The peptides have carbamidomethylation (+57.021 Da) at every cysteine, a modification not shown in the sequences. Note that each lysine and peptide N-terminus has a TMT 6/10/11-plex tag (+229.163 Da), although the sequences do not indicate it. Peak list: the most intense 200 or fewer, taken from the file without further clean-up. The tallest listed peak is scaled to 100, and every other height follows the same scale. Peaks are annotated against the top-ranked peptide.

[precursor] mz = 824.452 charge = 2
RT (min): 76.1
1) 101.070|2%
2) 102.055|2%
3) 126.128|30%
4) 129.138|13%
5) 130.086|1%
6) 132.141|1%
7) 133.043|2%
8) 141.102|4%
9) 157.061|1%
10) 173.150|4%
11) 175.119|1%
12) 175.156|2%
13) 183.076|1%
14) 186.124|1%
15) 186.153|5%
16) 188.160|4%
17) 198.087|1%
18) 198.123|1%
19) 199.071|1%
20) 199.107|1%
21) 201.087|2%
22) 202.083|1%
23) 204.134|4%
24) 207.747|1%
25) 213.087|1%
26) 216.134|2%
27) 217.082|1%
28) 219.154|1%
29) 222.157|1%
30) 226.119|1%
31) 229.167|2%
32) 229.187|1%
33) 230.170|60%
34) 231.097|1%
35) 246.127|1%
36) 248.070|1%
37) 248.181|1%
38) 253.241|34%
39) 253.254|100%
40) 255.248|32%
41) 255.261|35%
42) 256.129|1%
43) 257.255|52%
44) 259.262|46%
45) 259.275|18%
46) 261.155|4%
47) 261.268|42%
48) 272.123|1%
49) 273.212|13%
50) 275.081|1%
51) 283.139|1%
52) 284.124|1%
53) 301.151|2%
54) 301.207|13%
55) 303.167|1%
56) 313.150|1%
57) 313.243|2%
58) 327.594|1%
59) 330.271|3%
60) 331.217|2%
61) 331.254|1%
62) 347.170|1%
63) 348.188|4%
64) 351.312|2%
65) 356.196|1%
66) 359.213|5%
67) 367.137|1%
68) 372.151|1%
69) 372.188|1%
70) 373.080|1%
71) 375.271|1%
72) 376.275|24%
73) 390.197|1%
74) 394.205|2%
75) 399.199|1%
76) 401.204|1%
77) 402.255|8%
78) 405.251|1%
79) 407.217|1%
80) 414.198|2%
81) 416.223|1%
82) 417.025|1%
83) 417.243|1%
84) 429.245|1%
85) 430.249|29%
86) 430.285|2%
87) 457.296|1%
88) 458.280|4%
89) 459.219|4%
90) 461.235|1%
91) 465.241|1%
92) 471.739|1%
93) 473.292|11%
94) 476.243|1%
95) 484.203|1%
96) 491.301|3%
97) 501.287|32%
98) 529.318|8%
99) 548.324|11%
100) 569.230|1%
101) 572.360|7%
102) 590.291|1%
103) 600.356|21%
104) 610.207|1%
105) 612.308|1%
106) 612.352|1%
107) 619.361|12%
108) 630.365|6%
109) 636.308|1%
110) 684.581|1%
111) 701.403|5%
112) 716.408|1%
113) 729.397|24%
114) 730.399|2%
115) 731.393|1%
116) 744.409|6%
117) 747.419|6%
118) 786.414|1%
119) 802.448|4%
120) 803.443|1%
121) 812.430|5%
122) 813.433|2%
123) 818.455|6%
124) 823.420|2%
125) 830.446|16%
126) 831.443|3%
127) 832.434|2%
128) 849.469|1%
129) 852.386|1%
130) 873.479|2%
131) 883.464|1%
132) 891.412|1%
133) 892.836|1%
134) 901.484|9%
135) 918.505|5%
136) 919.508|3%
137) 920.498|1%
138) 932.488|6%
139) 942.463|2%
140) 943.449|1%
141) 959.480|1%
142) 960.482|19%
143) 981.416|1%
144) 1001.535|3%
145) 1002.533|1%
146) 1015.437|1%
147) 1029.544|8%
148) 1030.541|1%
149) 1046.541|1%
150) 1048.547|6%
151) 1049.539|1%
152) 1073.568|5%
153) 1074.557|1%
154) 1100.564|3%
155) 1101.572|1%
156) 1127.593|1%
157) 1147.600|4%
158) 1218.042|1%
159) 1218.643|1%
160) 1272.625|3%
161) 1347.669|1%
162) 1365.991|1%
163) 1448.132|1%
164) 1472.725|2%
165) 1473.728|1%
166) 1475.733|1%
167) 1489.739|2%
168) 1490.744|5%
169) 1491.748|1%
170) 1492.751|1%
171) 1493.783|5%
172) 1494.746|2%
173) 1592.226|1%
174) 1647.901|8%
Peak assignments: 101.070 imm. Q, 102.055 imm. E, 126.128 tag reporter, 129.138 tag reporter, 230.170 cleaved tag, 273.212 a1, 283.139 internal TAQ-H2O, 301.151 internal TAQ, 301.207 b1, 372.151 internal QAGD, 372.188 internal TAQA, 376.275 y1, 401.204 internal AVET, 402.255 a2, 430.249 b2, 473.292 a3, 491.301 y2, 501.287 b3, 548.324 y3, 572.360 a4, 600.356 b4, 619.361 y4, 701.403 a5, 729.397 b5, 730.399 b5 isotope, 747.419 y5, 802.448 a6, 812.430 b6-H2O, 813.433 b6-H2O isotope, 818.455 y6, 830.446 b6, 831.443 b6 isotope, 883.464 b7-H2O, 901.484 b7, 1029.544 b8, 1030.541 b8 isotope, 1048.547 y8, 1218.643 y10, 1272.625 b11, 1647.901 p
Peptide: AEAVETAQAGDK
Confidence: 99%
Not ruled out: none
Mods: only the fixed ones; Molecular formula: C64[13C]8H120N16[15N]2O25; Calculated monoisotopic mass: 1646.8881 Da; Intensity explained: 41%; Taxon: Mytilus galloprovincialis; Neutral mass: 1646.889 Da; Residues the ladder does not order: none

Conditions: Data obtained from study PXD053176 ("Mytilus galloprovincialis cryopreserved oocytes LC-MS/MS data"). This sample is of Mytilus galloprovincialis origin. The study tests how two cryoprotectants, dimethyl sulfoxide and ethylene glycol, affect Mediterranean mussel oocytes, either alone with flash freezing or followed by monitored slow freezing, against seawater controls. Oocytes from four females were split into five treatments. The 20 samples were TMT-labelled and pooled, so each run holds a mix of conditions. Conditions of this sample: material: oocytes; multiplexed conditions: seawater control, DMSO 1.5 M, ethylene glycol 1.5 M, each cryoprotectant with flash freezing or monitored slow freezing; fraction: 1. Digestion of the proteins employed trypsin. Mass spectrometer: LTQ Orbitrap Elite.